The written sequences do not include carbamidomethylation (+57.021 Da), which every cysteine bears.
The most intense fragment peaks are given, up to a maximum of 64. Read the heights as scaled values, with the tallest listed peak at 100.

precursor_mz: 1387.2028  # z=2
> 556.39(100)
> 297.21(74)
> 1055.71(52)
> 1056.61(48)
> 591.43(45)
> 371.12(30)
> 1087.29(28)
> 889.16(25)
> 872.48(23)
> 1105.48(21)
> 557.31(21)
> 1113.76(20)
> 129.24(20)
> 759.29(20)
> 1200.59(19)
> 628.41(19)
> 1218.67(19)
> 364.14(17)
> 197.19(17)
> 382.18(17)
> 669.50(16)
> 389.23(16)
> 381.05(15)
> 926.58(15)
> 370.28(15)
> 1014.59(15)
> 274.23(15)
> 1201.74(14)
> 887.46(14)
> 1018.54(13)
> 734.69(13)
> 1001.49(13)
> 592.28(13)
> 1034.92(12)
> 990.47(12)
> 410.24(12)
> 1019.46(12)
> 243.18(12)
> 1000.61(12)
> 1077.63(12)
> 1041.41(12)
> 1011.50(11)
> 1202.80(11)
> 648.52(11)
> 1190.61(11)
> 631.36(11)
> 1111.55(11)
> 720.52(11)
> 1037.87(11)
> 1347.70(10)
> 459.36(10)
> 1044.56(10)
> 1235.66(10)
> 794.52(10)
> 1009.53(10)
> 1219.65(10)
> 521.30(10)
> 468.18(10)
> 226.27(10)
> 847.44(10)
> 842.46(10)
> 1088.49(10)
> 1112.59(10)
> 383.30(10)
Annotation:
- 556.39: y5
- 1105.48: b9
- 557.31: y5 isotope
- 129.24: y1-H2O
- 1200.59: b10-H2O
- 1218.67: b10
- 669.50: y6
- 926.58: y8
- 370.28: y3-H2O
- 274.23: b2
- 1201.74: b10-H2O isotope
- 1018.54: b8
- 1001.49: b8-NH3
- 990.47: a8
- 243.18: y2-NH3
- 1190.61: a10
- 459.36: y4
- 1219.65: b10 isotope
Proposed peptides:
- LCYNSNHESLKPQYLEQLPAQLK: 99%
Formula: C123H193N33O38S
Monoisotopic mass: 2772.3905 Da
Mass error: +0.2 ppm
Matched intensity: 31%
Protein match: Glutathione S-transferase Mu 5 (Gstm5, Q9Z1B2)
Organism: Rattus norvegicus
Precursor neutral mass: 2772.391 Da
Residues the ladder does not order: L1-C2, Y3-E8, K11-L15, E16-Q17, A20-K23

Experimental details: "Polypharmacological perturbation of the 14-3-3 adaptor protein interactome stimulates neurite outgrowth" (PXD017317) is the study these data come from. Taxonomy: Rattus norvegicus. Sample conditions: material: cortical neuron lysate; time: 7 days in vitro; extract: GST-14-3-3 epsilon pull-down. The digesting enzyme was trypsin. Acquisition was done on Orbitrap Fusion. Fragment m/z values are accurate only to about 0.5.